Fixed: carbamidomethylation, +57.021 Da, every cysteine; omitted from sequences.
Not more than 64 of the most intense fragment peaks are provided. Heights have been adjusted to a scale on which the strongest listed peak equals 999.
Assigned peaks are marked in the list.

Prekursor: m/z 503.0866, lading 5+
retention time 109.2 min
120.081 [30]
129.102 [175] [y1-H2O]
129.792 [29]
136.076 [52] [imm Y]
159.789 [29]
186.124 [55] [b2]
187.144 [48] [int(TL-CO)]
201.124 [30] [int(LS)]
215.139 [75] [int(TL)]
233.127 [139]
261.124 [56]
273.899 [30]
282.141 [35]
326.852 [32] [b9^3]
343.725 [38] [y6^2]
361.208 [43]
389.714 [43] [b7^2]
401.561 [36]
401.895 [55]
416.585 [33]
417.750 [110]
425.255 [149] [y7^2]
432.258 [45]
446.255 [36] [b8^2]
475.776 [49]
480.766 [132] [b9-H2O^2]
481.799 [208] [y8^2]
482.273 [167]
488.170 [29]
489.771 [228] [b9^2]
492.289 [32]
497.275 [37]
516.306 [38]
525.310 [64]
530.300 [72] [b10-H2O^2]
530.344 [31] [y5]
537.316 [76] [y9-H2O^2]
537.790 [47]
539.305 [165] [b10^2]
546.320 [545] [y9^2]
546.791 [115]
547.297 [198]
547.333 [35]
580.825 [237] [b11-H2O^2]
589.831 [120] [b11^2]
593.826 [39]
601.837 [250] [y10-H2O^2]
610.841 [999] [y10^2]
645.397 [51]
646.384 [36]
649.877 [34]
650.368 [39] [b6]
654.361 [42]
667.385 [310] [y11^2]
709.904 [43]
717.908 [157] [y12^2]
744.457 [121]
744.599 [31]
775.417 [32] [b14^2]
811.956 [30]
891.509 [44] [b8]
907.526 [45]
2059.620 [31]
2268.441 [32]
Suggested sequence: GKDVIHQLSVTLEELYRGAVRK
Posterior probability: 0.99
Modifications: none; Precursor mass error: -0.1 ppm; Explained intensity: 68%; Backbone bonds with an ion: 13 of 21; Species: Trichoplusia ni; Precursor neutral mass: 2510.397 Da; Order not fixed by the main ion series: G1-K2, D3-H6, G18-K22

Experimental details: The sample was sourced from Trichoplusia ni. The sample: strain: High Five cells; material: purified recombinant human UBR4/KCMF1/CALM1 complex with copurified insect proteins; extract: HisTrap affinity and size-exclusion purification. enzyme=trypsin. Instrument: Orbitrap Exploris 480; fragmentation: HCD.